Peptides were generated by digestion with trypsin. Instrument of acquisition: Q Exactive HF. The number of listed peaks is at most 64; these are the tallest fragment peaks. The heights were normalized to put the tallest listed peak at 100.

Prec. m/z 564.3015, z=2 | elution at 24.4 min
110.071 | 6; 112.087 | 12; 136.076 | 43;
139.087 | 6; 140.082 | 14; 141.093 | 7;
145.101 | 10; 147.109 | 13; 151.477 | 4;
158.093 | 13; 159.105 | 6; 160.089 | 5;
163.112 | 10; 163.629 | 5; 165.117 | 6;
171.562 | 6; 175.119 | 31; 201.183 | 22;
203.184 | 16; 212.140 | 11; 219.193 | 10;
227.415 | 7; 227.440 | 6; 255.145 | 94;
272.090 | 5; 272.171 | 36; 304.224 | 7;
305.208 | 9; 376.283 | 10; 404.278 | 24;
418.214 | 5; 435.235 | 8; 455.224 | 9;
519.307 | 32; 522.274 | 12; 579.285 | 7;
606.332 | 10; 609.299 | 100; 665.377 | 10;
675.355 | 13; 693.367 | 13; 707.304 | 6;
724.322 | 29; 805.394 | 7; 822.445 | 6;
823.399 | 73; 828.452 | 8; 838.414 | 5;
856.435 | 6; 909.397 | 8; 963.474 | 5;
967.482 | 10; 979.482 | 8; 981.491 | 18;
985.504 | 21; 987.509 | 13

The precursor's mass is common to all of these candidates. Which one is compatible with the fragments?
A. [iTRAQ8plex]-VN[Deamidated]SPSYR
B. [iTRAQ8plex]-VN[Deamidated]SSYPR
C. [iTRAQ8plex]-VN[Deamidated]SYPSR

B, sequence [iTRAQ8plex]-VN[Deamidated]SSYPR.

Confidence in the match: 99%
Labelled peaks: 112.09 -> Imm-R-NH3; 136.08 -> Imm-Y; 158.09 -> y1-NH3; 175.12 -> y1; 255.15 -> y2-NH3; 272.17 -> y2; 376.28 -> a1; 404.28 -> b1; 435.24 -> y3; 519.31 -> b2; 606.33 -> b3; 609.30 -> y5; 665.38 -> a4; 675.36 -> b4-H2O; 693.37 -> b4; 707.30 -> y6-NH3; 724.32 -> y6; 838.41 -> b5-H2O; 856.44 -> b5